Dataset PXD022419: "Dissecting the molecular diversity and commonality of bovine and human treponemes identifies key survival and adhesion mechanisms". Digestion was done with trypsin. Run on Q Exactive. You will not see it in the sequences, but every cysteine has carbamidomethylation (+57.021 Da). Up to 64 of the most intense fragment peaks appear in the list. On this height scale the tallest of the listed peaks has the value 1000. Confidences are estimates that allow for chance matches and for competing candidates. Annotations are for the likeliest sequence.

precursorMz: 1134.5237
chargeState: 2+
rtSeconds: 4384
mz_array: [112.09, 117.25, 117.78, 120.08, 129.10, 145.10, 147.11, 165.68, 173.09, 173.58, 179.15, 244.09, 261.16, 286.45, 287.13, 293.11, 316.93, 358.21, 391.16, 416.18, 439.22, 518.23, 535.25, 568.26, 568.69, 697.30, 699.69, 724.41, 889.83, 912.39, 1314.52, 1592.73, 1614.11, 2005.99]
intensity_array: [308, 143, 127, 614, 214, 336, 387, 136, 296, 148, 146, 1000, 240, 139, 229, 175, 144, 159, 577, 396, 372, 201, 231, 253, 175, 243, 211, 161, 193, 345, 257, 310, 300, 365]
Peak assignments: y1 147.11; y3 439.22; y4 568.26; y5 697.30; y7 912.39; b2 173.09; b3 287.13; b4 416.18; y1-H2O 129.10; a2 145.10; int. NEF 391.16; imm F 120.08
Leading candidate: TANEFIEYFIQNTEEYEK, probability 99%
Calculated mass: 2267.0270 Da
Precursor mass error: +2.6 ppm
Bonds covered: 8 of 17
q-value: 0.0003
Measured neutral mass: 2267.033 Da